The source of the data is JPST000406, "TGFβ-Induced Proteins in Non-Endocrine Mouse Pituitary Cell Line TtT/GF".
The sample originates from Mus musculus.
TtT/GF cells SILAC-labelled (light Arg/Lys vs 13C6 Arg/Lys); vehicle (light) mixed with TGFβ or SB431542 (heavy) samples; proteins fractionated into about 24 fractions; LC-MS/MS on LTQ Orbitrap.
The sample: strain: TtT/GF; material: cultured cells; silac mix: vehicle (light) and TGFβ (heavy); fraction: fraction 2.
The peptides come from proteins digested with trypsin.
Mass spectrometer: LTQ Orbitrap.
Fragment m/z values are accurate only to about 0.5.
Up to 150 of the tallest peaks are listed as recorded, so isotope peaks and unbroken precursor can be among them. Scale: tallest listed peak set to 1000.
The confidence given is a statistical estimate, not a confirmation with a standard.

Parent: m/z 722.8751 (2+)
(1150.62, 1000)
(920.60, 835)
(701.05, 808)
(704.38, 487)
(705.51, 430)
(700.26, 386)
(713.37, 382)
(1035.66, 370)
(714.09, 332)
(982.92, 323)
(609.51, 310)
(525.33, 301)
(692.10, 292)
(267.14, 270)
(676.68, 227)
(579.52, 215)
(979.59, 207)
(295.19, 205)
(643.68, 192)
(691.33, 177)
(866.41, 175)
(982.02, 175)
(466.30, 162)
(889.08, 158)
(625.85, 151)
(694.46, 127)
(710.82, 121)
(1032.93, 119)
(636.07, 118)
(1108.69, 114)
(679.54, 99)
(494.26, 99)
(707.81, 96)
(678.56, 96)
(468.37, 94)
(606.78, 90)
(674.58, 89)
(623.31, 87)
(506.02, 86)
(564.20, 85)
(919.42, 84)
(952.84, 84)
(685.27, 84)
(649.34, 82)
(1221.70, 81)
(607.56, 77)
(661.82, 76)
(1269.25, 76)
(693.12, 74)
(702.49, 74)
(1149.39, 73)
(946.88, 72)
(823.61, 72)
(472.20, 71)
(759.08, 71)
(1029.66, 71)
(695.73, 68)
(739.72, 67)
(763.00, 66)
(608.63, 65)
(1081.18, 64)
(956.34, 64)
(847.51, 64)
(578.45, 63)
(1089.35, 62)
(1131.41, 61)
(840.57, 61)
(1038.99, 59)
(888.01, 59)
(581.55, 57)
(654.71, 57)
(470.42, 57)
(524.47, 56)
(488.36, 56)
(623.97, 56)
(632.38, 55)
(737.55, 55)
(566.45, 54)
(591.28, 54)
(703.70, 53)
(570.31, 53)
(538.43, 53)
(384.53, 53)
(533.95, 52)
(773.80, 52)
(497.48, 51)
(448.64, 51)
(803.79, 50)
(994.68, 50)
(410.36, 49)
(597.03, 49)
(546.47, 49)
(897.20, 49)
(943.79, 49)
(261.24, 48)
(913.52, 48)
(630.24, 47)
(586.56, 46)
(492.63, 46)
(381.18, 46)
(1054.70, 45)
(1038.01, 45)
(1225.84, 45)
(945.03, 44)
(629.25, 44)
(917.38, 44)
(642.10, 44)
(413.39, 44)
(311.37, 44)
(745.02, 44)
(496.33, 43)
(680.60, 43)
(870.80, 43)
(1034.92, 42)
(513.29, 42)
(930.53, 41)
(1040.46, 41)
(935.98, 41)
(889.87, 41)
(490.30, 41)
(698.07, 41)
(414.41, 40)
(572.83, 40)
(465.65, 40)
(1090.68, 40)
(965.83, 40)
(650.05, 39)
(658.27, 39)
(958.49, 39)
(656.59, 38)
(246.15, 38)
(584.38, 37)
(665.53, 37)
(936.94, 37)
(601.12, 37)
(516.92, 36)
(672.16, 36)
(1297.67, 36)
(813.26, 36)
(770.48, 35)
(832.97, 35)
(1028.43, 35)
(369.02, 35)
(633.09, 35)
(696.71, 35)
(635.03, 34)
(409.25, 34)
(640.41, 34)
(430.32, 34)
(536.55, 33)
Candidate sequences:
1) FFDDPMLLELAK[Label:13C(6)] (confidence 0.99)
Modified residues: a heavy SILAC label on K12; Error: -4.1 ppm; Bonds covered: 8 of 11; Source protein: 116 kDa U5 small nuclear ribonucleoprotein component (Eftud2, O08810); Taxon: Mus musculus; Order not fixed by the main ion series: M6-L7, E9-L10, A11-K12
Fragment ions: {"267.14": "a2", "295.19": "b2", "466.30": "y4", "525.33": "b4", "579.52": "y5", "649.34": "y11^2+", "674.58": "y6-H2O", "714.09": "p-H2O^2+", "823.61": "y7", "866.41": "b7", "920.60": "y8", "979.59": "b8", "1035.66": "y9", "1150.62": "y10", "1221.70": "b10", "1297.67": "y11"}